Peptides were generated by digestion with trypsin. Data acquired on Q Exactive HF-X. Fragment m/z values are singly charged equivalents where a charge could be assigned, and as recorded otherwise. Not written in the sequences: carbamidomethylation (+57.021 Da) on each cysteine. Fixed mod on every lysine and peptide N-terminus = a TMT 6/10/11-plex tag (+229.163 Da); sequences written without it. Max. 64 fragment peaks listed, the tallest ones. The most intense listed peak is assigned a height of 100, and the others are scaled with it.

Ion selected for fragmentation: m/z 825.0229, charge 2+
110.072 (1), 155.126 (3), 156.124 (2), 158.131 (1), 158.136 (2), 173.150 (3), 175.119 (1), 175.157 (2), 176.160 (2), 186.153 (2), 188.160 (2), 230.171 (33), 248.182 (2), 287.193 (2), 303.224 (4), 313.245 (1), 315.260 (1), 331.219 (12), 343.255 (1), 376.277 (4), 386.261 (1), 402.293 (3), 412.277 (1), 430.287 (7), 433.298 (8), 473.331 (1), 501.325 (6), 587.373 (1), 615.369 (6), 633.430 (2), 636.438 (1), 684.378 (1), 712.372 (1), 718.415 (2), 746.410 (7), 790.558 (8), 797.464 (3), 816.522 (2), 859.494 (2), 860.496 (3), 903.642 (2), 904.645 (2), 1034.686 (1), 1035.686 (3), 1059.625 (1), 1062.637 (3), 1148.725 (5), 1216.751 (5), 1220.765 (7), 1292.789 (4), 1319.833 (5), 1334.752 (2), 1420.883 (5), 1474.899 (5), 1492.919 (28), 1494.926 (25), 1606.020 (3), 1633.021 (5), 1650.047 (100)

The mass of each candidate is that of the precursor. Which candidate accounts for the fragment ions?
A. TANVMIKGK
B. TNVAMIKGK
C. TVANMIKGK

The answer is C, TVANMIKGK. Ion matches (b and y): 10 for A, 10 for B and 13 for C.

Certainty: 99%
Explained peaks: 230.171 cleaved tag, 303.224 a_1+, 331.219 b_1+, 376.277 y_1+, 402.293 a_2+, 412.277 b_2-H2O+, 430.287 b_2+, 433.298 y_2+, 473.331 a_3+, 501.325 b_3+, 587.373 a_4+, 615.369 b_4+, 718.415 a_5+, 746.410 b_5+, 790.558 y_3+, 859.494 b_6+, 903.642 y_4+, 904.645 y_4+ 13C, 1034.686 y_5+, 1148.725 y_6+, 1216.751 b_7+